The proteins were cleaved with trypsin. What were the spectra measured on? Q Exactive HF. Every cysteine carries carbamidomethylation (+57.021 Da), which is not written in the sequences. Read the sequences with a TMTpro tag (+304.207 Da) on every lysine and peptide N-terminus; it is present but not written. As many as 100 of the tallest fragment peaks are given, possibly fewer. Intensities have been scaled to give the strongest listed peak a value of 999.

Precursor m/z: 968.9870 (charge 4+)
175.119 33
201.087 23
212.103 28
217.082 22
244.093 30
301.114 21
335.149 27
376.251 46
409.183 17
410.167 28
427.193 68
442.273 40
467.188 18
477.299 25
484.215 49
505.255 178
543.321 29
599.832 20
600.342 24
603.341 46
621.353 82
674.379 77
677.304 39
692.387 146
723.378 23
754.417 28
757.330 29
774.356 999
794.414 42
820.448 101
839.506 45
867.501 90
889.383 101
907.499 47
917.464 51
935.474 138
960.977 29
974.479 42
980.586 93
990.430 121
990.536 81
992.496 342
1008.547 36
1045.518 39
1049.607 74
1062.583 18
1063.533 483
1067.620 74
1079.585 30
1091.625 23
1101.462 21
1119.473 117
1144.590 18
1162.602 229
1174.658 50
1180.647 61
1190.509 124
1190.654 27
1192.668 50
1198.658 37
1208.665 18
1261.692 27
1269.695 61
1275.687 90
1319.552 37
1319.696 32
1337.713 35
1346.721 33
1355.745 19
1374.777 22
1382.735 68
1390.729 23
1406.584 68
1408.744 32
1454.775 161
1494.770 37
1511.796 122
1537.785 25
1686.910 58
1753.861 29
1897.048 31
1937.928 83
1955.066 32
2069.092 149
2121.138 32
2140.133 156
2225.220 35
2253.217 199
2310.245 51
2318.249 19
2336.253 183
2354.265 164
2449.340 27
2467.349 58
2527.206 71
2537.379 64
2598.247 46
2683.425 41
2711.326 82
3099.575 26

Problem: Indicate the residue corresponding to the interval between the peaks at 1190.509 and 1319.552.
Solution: The difference is 129.043, which corresponds to glutamate (E), residue mass 129.043.

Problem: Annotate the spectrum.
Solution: 175.119 [y1 +R], 335.149 [y2 +C], 505.255 [y4 +GL], 677.304 [y6 +GD], 774.356 [y7 +P], 889.383 [y8 +D], 990.430 [y9 +T], 1119.473 [y10 +E], 1190.509 [y11 +A], 1319.552 [y12 +E], 1406.584 [y13 +S], 2527.206 [y24], 2598.247 [y25 +A], 2711.326 [y26 +I], 376.251 [b1 +A], 477.299 [b2 +T], 621.353 [b4 +GS], 692.387 [b5 +A], 820.448 [b6 +Q], 935.474 [b7 +D], 992.496 [b8 +G], 1063.533 [b9 +A], 1162.602 [b10 +V], 1275.687 [b11 +I], 1346.721 [b12 +A], 1686.910 [b15 +PSR], 1897.048 [b17 +PL], 2069.092 [b19 +GD], 2140.133 [b20 +A], 2253.217 [b21 +L], 2354.265 [b22 +T], 2467.349 [b23 +L], 2683.425 [b25 +SE], 3099.575 [b29], 757.330 [y7-NH3], 1101.462 [y10-H2O], 603.341 [b4-H2O], 674.379 [b5-H2O], 917.464 [b7-H2O], 974.479 [b8-H2O], 1045.518 [b9-H2O], 1144.590 [b10-H2O], 2336.253 [b22-H2O], 2449.340 [b23-H2O], 2225.220 [a21], 201.087 [int. EA], 217.082 [int. SE], 244.093 [int. QD], 301.114 [int. QDG]

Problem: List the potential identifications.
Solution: ATGSAQDGAVIAPSRPLGDALTLSEAETDPGDGLCR 0.99

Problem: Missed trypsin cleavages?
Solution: No missed cleavages.

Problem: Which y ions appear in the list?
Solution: y1, y2, y4, y6, y7, y8, y9, y10, y11, y12, y13, y24, y25 and y26.

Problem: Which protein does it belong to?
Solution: Rho guanine nucleotide exchange factor 12 (Arhgef12, Q5BMA6), residues 256 to 291.

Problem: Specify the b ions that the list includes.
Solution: b1, b2, b4, b5, b6, b7, b8, b9, b10, b11, b12, b15, b17, b19, b20, b21, b22, b23, b25 and b29.